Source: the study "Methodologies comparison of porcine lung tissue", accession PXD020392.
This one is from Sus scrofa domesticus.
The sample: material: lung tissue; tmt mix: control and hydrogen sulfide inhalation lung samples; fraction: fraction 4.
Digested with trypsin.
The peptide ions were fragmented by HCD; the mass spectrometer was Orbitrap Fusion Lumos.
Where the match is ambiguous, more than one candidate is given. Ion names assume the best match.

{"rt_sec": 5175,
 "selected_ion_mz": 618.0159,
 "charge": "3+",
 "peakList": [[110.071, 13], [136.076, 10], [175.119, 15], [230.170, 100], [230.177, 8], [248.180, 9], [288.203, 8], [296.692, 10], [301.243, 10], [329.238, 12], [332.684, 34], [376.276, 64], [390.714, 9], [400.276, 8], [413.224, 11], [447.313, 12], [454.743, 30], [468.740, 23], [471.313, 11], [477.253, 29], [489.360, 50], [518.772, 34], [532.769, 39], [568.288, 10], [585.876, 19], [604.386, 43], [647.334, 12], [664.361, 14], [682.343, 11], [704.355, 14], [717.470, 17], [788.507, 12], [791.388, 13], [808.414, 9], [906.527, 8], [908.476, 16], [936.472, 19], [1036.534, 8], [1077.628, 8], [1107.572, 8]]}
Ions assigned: 376.276 y1 +K(tmt); 489.360 y2 +L; 604.386 y3 +D; 717.470 y4 +L; 788.507 y5 +A; 664.361 b3 +(tmt)-RYD; 332.684 b3 2+; 808.414 b5 +GS; 936.472 b6 +Q; 468.740 b6 2+; 532.769 b7 2+ +Q; 568.288 b8 2+ +A; 682.343 b10 2+ +LD; 647.334 b3-NH3; 704.355 b4-NH3; 791.388 b5-NH3; 908.476 a6; 136.076 immonium Y; 230.170 cleaved tag
Call: (tmt)-RYDGSQQALDLK(tmt)
Certainty: 0.99
Elemental formula: C75[13C]8H136N20[15N]2O25 | Calculated mass: 1851.0256 Da | Bond coverage: 8 of 11 | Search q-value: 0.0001 | Order not fixed by the main ion series: R1-D3, G4-S5